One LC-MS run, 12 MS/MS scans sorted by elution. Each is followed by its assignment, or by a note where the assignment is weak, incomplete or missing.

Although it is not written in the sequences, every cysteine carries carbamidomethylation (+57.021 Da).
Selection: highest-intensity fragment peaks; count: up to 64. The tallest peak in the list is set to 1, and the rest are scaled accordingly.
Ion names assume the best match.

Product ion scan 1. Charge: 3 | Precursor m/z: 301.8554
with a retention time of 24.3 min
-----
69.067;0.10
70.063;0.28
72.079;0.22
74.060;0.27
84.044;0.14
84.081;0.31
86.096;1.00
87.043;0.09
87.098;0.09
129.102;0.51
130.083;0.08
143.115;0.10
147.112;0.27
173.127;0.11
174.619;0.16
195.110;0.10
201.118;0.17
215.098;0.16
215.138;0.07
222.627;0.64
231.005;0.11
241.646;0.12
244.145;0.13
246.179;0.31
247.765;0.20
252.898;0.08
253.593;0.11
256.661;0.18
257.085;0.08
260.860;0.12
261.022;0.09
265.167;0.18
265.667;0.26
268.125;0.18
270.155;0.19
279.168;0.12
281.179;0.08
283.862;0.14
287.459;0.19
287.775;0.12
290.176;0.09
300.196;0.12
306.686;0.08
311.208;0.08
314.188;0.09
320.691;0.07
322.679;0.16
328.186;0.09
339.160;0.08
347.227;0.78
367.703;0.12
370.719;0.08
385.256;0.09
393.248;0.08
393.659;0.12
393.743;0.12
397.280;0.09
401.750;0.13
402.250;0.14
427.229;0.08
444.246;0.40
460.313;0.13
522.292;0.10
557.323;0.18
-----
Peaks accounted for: 86.10 is Imm-L/I, 347.23 is y3, 222.63 is b4++, 129.10 is y1-H2O, 444.25 is b4, 246.18 is y2, 84.08 is Imm-K-NH3, 74.06 is y1++, 147.11 is y1, 72.08 is Imm-V, 557.32 is b5, 460.31 is y4, 401.75 is y7++, 279.17 is b5++, 328.19 is int VDI, 393.25 is y7-NH3++, 311.21 is b3-H2O, 370.72 is b7-NH3++, 320.69 is b6-H2O++, 215.14 is int IT
Possible peptides: {"TKVDITVK": "low"}
Neutral mass: 902.544 Da

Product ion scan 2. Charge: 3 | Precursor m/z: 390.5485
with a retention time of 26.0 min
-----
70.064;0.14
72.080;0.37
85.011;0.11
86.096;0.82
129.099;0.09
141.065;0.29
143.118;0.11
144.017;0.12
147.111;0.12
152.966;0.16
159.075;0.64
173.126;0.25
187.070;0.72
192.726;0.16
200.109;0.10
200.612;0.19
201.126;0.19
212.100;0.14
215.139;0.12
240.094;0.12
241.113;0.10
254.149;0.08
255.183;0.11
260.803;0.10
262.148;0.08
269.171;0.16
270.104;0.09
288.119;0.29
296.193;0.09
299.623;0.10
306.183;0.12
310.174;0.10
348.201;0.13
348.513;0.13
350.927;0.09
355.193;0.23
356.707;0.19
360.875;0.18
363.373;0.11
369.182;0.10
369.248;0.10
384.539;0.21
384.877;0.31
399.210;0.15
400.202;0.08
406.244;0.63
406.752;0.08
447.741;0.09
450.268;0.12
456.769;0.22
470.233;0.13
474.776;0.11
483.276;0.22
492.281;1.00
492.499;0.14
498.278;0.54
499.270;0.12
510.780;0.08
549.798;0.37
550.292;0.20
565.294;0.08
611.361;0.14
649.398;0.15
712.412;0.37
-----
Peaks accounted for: 492.28 is y9++, 86.10 is Imm-L/I, 187.07 is b2, 159.08 is a2, 406.24 is y7++, 498.28 is y4, 712.41 is y6, 549.80 is y10++, 72.08 is Imm-V, 384.88 is precursor-NH3+++, 288.12 is int DAT, 483.28 is y9-H2O++, 456.77 is y8++, 384.54 is precursor-H2O+++, 356.71 is y6++, 399.21 is y3, 611.36 is y5, 348.20 is y6-NH3++, 306.18 is y5++, 240.09 is b3-H2O, 215.14 is int TI, 200.11 is y3++, 262.15 is y2
Possible peptides: {"ADATVTIVHSR": "very high"}
Mods: none | Calculated mass: 1168.6200 Da | Intensity explained: 60% | Cleavages seen: 9 of 10 | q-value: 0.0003 | Neutral mass: 1168.624 Da

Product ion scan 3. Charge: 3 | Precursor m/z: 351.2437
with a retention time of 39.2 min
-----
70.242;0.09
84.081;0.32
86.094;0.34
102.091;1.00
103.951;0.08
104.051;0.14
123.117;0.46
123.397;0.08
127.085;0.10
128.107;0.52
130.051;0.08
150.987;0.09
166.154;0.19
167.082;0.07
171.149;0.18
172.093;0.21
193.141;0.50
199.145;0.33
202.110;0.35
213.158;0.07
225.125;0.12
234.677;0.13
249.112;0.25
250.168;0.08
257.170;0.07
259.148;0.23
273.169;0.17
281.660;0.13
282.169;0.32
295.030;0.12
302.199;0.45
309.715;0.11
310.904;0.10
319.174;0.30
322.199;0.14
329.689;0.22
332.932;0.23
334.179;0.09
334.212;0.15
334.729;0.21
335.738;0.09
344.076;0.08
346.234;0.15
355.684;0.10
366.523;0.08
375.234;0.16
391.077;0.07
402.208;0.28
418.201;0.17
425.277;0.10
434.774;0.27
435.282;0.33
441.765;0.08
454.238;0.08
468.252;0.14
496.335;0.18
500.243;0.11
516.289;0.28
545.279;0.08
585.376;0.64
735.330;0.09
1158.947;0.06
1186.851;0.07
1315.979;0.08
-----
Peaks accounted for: no assignments
Possible peptides: unknown
Neutral mass: 1050.709 Da

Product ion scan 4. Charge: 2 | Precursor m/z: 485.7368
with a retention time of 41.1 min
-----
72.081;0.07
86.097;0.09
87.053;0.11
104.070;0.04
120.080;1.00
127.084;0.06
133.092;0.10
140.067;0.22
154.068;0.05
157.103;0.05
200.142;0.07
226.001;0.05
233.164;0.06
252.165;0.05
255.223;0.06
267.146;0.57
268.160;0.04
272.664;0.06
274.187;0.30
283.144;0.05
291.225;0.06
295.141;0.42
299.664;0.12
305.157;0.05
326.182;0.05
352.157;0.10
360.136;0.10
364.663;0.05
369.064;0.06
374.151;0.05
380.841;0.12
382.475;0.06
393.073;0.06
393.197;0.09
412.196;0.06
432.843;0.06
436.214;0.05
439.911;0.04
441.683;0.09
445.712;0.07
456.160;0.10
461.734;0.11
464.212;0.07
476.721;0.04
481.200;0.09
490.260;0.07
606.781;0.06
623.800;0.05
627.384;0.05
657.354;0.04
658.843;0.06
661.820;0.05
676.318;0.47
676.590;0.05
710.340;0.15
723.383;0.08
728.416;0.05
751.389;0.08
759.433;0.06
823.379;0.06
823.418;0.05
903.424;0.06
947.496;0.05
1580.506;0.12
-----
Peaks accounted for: 120.08 is Imm-F, 267.15 is a2, 676.32 is y6, 295.14 is b2, 274.19 is y2, 352.16 is b3, 481.20 is b4, 490.26 is y4, 72.08 is Imm-V, 412.20 is y7++, 823.38 is y7, 476.72 is precursor-H2O++
Possible peptides: {"FFGETDVR": "high"}
Mods: none | Calculated mass: 969.4556 Da | Intensity explained: 47% | Cleavages seen: 5 of 7 | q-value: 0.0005 | Neutral mass: 969.459 Da

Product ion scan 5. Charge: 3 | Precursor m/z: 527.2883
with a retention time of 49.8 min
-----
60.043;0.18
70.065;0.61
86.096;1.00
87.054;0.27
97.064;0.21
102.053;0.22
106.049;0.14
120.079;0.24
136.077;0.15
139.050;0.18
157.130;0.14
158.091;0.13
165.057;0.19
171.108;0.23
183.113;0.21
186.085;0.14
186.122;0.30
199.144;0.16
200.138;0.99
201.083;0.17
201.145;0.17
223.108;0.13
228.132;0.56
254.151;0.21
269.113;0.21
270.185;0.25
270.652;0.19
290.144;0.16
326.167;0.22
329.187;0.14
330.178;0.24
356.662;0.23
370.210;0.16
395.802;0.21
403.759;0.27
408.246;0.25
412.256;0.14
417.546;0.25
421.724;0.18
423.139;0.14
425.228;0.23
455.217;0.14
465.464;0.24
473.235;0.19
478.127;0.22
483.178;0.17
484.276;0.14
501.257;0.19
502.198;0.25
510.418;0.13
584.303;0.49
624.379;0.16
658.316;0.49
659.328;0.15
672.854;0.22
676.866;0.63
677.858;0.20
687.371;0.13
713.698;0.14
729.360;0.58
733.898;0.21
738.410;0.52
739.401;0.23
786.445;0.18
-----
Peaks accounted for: 86.10 is Imm-L/I, 200.14 is a2, 676.87 is y12++, 70.07 is Imm-P, 729.36 is y6, 228.13 is b2, 738.41 is b7, 658.32 is y5, 584.30 is y10++, 186.12 is int GK, 87.05 is a1, 356.66 is y6-NH3++, 326.17 is int PVE, 102.05 is Imm-E, 473.24 is y3, 421.72 is y7++, 136.08 is Imm-Y, 186.09 is int GQ, 158.09 is int GQ-CO
Possible peptides: {"NLGKPVELAGQYYK": "high"}
Mods: none | Calculated mass: 1578.8406 Da | Intensity explained: 48% | Cleavages seen: 6 of 13 | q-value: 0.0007 | Neutral mass: 1578.843 Da

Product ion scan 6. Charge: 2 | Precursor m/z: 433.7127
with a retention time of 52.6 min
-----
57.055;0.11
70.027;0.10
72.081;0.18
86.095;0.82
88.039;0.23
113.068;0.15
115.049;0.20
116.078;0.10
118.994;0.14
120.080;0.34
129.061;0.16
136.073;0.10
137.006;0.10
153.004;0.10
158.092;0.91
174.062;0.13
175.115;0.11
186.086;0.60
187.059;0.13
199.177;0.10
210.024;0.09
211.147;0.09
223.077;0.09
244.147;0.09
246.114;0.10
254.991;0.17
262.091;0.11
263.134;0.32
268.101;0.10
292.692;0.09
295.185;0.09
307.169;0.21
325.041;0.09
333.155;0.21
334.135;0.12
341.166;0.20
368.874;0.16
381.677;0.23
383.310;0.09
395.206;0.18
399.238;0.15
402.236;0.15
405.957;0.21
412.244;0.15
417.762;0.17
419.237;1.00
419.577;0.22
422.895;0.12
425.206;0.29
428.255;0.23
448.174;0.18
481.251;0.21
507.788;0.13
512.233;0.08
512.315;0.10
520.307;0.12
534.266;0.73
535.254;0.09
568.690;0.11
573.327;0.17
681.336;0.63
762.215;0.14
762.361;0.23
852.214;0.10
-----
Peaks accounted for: no assignments
Possible peptides: no reliable match
Neutral mass: 865.411 Da

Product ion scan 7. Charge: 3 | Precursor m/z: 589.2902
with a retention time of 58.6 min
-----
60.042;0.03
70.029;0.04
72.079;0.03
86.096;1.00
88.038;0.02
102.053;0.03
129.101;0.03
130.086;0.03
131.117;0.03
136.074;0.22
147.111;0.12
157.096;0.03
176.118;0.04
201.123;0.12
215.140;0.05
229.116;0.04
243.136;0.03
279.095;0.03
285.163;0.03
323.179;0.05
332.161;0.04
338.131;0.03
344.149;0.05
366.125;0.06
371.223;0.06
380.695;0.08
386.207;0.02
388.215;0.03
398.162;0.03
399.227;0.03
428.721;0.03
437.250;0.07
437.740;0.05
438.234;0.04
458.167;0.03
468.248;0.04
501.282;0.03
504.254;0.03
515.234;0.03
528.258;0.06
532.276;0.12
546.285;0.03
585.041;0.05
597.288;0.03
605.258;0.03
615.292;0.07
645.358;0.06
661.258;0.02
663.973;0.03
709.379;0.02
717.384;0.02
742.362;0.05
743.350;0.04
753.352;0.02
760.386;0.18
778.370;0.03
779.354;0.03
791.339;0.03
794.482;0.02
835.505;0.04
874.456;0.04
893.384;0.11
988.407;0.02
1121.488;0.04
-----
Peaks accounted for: 86.10 is Imm-L/I, 136.07 is Imm-Y, 760.39 is y6, 147.11 is y1, 532.28 is y4, 893.38 is b8, 380.70 is y6++, 615.29 is b6, 645.36 is y5, 528.26 is b5, 742.36 is y6-H2O, 323.18 is y5++, 215.14 is a2, 743.35 is y6-NH3, 1121.49 is b10, 130.09 is y1-NH3, 399.23 is b4, 597.29 is b6-H2O, 129.10 is y1-H2O, 428.72 is y7-NH3++, 243.14 is b2, 778.37 is b7, 72.08 is Imm-V, 157.10 is int GV, 88.04 is Imm-D, 753.35 is y13-H2O++, 386.21 is y3-NH3
Possible peptides: {"LEGVESYDIDIEQQK": "very high"}
Mods: none | Calculated mass: 1764.8418 Da | Intensity explained: 65% | Cleavages seen: 10 of 14 | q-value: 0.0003 | Neutral mass: 1764.849 Da

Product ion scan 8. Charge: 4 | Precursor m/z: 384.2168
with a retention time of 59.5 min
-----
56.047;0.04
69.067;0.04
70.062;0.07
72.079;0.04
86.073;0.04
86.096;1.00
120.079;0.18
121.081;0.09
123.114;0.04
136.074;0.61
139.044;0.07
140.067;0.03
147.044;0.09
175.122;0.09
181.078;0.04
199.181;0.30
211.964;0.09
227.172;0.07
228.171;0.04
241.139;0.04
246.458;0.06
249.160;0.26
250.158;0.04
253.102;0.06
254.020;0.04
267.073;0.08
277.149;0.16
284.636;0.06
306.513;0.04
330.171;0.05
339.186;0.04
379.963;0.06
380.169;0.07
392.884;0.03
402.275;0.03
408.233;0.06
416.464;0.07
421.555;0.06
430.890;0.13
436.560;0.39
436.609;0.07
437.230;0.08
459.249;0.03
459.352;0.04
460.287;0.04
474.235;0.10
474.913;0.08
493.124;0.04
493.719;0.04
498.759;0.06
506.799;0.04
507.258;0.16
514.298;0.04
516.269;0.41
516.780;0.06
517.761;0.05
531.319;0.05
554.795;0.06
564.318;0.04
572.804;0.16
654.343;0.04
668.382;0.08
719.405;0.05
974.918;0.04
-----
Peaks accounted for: 86.10 is Imm-L/I, 136.07 is Imm-Y, 516.27 is y8++, 436.56 is y10+++, 199.18 is a2, 120.08 is Imm-F, 507.26 is y8-H2O++, 572.80 is y9++, 175.12 is y1, 668.38 is y5, 227.17 is b2, 379.96 is precursor-NH3++++, 408.23 is y6++, 719.41 is b6, 531.32 is y4, 654.34 is y10++, 514.30 is y4-NH3, 228.17 is int VK, 72.08 is Imm-V, 402.28 is y3
Possible peptides: {"LLYLDTFHEVKR": "very high"}
Mods: none | Calculated mass: 1532.8351 Da | Intensity explained: 58% | Cleavages seen: 8 of 11 | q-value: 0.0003 | Neutral mass: 1532.838 Da

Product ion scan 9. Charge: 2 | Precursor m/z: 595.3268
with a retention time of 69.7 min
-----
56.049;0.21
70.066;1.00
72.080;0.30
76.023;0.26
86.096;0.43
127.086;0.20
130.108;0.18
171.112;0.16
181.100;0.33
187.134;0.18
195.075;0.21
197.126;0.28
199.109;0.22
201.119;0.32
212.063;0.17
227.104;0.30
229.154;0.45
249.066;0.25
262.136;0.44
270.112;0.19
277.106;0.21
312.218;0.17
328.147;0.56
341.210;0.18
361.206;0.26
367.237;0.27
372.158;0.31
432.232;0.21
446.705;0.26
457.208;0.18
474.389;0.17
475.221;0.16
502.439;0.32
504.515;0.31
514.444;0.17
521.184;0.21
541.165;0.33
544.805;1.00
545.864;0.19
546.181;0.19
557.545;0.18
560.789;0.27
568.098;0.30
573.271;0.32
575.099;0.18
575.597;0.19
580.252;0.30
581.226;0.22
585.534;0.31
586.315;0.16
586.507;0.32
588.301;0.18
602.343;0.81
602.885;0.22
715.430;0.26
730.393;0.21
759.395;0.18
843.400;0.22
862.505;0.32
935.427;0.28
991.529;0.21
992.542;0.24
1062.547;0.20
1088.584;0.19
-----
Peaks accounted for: 70.07 is Imm-P, 544.81 is y10++, 602.34 is y6, 328.15 is b3, 262.14 is y2, 86.10 is Imm-L/I, 181.10 is b2-H2O, 862.51 is y8, 72.08 is Imm-V, 361.21 is y3, 715.43 is y7, 199.11 is b2, 991.53 is y9, 1088.58 is y10, 457.21 is b4-H2O, 588.30 is b5, 586.32 is precursor-H2O++, 475.22 is b4, 171.11 is a2
Possible peptides: {"TPEFLGLAVDK": "very high"}
Mods: none | Calculated mass: 1188.6390 Da | Intensity explained: 40% | Cleavages seen: 7 of 10 | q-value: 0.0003 | Neutral mass: 1188.639 Da

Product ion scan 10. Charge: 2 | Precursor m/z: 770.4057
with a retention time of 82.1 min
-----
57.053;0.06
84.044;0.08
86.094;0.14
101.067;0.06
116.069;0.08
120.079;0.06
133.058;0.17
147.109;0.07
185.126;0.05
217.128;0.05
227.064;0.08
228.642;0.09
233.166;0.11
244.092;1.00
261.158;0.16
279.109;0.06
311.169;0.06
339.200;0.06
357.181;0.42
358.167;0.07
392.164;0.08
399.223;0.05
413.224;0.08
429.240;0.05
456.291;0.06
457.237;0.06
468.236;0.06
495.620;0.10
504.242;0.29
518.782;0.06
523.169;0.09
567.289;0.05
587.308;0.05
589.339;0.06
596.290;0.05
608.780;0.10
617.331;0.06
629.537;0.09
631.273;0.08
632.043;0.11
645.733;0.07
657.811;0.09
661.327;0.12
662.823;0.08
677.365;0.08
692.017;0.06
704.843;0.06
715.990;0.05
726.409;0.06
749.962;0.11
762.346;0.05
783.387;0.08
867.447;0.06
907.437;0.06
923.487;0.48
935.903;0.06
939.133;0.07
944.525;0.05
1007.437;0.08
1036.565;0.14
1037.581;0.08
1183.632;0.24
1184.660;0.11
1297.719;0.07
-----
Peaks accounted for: 244.09 is b2, 923.49 is y8, 357.18 is b3, 504.24 is b4, 1183.63 is y10, 261.16 is int IF, 86.09 is Imm-L/I, 1036.57 is y9, 233.17 is int IF-CO, 84.04 is Imm-Q-NH3, 227.06 is b2-NH3, 120.08 is Imm-F, 518.78 is y9++, 617.33 is b5, 399.22 is int IGDL
Possible peptides: {"DQIFIGDLNTIYK": "high"}
Mods: none | Calculated mass: 1538.7981 Da | Intensity explained: 48% | Cleavages seen: 4 of 12 | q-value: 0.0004 | Neutral mass: 1538.797 Da

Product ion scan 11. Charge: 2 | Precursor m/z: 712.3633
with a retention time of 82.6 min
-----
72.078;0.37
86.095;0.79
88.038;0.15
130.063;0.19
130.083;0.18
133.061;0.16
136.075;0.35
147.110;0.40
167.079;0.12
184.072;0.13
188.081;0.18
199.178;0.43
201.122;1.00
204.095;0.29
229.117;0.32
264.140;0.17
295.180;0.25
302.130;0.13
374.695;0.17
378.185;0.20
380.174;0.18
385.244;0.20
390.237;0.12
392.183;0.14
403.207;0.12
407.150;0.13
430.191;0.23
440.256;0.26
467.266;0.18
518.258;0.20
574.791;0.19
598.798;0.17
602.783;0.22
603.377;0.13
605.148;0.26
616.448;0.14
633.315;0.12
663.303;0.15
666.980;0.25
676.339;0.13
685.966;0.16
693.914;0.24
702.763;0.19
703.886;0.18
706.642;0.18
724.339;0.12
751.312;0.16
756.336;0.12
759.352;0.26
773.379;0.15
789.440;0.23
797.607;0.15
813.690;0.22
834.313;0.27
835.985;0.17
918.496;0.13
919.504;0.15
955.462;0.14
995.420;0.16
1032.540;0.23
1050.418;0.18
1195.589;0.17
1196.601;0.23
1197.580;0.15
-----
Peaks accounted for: 201.12 is a2, 86.10 is Imm-L/I, 147.11 is y1, 136.08 is Imm-Y, 229.12 is b2, 789.44 is y6, 1032.54 is y8, 1196.60 is y9 M+1, 1195.59 is y9, 919.50 is y7 M+1, 88.04 is a1, 392.18 is b3, 603.38 is y5, 918.50 is y7
Possible peptides: {"DLYNEWTIELK": "very high"}
Mods: none | Calculated mass: 1422.7031 Da | Intensity explained: 32% | Cleavages seen: 6 of 10 | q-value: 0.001 | Neutral mass: 1422.712 Da

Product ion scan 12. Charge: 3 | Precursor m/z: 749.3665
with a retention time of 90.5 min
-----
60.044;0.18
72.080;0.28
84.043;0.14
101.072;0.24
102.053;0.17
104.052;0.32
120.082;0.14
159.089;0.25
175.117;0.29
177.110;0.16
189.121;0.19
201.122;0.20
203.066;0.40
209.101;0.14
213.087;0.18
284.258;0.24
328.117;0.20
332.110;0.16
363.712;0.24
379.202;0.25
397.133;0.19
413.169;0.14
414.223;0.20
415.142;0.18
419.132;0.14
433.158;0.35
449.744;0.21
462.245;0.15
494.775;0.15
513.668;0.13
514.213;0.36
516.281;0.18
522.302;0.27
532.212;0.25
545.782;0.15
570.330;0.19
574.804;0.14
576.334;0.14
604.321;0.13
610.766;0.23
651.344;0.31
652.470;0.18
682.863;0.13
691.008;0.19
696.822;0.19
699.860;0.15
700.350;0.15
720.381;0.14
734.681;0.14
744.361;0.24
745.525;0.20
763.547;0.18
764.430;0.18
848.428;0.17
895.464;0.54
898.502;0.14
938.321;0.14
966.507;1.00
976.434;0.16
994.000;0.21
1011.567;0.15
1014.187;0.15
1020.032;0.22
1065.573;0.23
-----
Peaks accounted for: no assignments
Possible peptides: unknown
Neutral mass: 2245.078 Da

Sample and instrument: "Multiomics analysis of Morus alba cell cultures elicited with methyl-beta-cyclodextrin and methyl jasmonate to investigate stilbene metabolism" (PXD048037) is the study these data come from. The analysed material came from Morus alba. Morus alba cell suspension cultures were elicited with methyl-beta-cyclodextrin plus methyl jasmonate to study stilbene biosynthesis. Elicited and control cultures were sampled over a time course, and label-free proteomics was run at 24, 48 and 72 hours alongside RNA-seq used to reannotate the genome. The sample: material: suspension culture cells; extract: total protein, phenol extraction, tryptic digest. Digestion enzyme: trypsin. These are CID spectra acquired on 6550 iFunnel Q-TOF LC/MS.